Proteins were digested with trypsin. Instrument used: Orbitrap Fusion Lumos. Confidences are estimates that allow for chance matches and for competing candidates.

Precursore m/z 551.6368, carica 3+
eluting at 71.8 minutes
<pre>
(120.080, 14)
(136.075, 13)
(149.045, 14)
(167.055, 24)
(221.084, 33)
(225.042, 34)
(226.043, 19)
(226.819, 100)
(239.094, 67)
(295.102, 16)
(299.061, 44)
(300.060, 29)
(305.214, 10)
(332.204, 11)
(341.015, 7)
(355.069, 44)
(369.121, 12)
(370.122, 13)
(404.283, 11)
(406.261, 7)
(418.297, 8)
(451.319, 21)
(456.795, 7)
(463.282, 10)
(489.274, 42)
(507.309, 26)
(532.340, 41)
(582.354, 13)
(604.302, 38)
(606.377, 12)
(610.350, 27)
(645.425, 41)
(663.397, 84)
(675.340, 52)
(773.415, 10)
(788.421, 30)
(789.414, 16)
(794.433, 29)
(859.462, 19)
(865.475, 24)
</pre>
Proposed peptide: [TMTpro]-TTVGMALADSLNR (secure)
Mods: a TMTpro tag on the N-terminus
Elemental formula: C63[13C]7H122N18[15N]2O23S
Precursor error: -0.1 ppm
Share of listed intensity explained: 35%
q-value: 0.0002
Stretches of unproven order: S10-R13
Peaks accounted for:
m/z 305.214: intact tag
m/z 406.261: b1
m/z 489.274: y4
m/z 507.309: b2
m/z 604.302: y5
m/z 606.377: b3
m/z 663.397: b4
m/z 675.340: y6
m/z 788.421: y7
m/z 794.433: b5
m/z 859.462: y8
m/z 865.475: b6